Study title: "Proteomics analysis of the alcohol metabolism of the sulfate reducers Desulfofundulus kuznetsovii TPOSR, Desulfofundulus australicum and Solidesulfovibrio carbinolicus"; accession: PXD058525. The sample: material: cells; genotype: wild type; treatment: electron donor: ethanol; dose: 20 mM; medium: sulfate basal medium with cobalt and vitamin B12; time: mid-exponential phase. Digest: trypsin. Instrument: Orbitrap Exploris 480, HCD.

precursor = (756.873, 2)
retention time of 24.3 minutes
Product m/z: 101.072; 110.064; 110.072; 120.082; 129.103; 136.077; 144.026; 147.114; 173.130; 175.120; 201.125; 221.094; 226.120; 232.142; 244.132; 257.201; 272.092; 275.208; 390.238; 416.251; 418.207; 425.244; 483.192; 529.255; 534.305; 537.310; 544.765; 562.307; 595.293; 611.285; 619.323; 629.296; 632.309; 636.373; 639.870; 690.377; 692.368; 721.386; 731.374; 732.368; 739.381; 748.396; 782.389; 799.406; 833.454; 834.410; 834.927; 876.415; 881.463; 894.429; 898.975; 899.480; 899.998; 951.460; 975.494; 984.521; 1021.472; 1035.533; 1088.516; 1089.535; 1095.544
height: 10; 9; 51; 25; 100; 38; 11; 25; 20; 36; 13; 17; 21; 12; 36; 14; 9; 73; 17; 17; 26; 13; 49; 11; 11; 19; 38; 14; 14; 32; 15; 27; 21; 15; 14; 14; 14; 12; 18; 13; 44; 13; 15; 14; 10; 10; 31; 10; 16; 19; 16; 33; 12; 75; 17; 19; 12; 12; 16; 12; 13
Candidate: [Gln->pyro-Glu]-QVLTHGYVVDGEGR, 0.90
Modifications: cyclisation to pyroglutamate on the N-terminus
Calculated monoisotopic mass: 1511.7369 Da
Explained intensity: 36%
Bonds covered: 9 of 13
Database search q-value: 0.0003
Neutral mass: 1511.731 Da
Labelled peaks: 951.460 = y9, 110.072 = H immonium, 544.765 = y10++, 136.077 = Y immonium, 175.120 = y1, 418.207 = y4, 632.309 = y6, 894.429 = y8, 731.374 = y7, 881.463 = b8, 1088.516 = y10, 782.389 = b7, 619.323 = b6, 595.293 = y11++, 562.307 = b5, 692.368 = y13-H2O++, 1095.544 = b10, 425.244 = b4, 232.142 = y2, 534.305 = a5, 101.072 = Q immonium, 876.415 = y8-H2O